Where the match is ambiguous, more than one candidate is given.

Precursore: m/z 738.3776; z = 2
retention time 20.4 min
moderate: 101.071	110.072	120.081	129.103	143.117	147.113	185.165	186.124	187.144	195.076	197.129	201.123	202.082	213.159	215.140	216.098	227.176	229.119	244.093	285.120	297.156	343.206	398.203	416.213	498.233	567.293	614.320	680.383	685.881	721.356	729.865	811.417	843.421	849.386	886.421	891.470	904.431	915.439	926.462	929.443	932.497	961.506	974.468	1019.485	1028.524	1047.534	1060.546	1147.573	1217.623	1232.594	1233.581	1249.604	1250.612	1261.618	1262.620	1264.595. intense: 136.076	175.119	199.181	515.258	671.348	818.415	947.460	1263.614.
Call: LTNSIEFGVPQDR
Est. probability: 99%
Calculated monoisotopic mass: 1474.7416 Da
Mass error: -0.7 ppm
Matched intensity: 50%
Cleavages seen: 9 of 12
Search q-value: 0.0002
Protein's organism: Vibrio cholerae
Residues the ladder does not order: L1-T2, P10-D12
Ions assigned: immonium Q at 101.071, immonium F at 120.081, y1 at 175.119, a2 at 187.144, b2-H2O at 197.129, internal SI at 201.123, internal NS at 202.082, b2 at 215.140, internal TN at 216.098, internal QD at 244.093, b4-H2O at 398.203, b4 at 416.213, y4-NH3 at 498.233, y4 at 515.258, y5 at 614.320, y6 at 671.348, precursor-NH3(2+) at 729.865, y7 at 818.415, y8-H2O at 929.443, y8 at 947.460, b9 at 961.506, y9 at 1060.546, y10 at 1147.573, y11 at 1261.618, y11 M+1 at 1262.620

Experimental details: Sample from Vibrio cholerae O1 biovar El Tor str. N16961. The sample: strain: N16961; material: membrane fraction; fraction: gel band 10. The digest was prepared with trypsin. For these measurements the instrument was Orbitrap Fusion Lumos.